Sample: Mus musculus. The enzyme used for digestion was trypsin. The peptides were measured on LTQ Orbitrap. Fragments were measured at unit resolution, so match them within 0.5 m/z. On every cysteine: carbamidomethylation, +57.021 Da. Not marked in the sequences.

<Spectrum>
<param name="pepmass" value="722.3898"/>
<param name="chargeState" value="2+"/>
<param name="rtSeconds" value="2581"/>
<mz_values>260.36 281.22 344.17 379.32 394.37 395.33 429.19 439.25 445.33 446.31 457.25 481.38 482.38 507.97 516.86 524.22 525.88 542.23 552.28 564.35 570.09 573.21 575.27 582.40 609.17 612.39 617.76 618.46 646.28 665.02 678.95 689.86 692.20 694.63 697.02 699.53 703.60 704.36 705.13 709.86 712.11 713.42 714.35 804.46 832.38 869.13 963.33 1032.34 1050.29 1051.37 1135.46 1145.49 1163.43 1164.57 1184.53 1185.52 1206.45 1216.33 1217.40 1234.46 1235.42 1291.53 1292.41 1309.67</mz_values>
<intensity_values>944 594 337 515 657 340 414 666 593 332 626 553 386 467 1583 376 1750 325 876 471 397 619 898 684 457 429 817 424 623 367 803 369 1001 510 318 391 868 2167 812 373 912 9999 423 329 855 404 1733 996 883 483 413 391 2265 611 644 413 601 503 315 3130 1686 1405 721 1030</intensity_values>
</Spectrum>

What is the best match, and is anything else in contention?
R(+6)PGEEGTVMSLAGK(+6) - 98%

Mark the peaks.
y3 281.22
y5 481.38
y6 612.39
y11++ 564.35
y12 1184.53
b2 260.36
b5 575.27
b8 832.38
b9 963.33
b10 1050.29
b10++ 525.88
b11 1163.43
b12 1234.46
b12++ 617.76
b13 1291.53
b4-NH3 429.19
b10-H2O 1032.34
b11-H2O 1145.49
a11 1135.46
parent-H2O++ 713.42
b10 isotope 1051.37
b11 isotope 1164.57
y12 isotope 1185.52
b12 isotope 1235.42
b13 isotope 1292.41

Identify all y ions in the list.
y3, y5, y6, y11 and y12.

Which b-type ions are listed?
b2, b5, b8, b9, b10, b11, b12 and b13.

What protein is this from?
Mitochondrial import receptor subunit TOM40 homolog (Tomm40, Q9QYA2), residues 240 to 253.

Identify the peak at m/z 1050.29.
For m/z 1050.29, the assignment is b10: the first 10 residues (RPGEEGTVMS), charge 1+.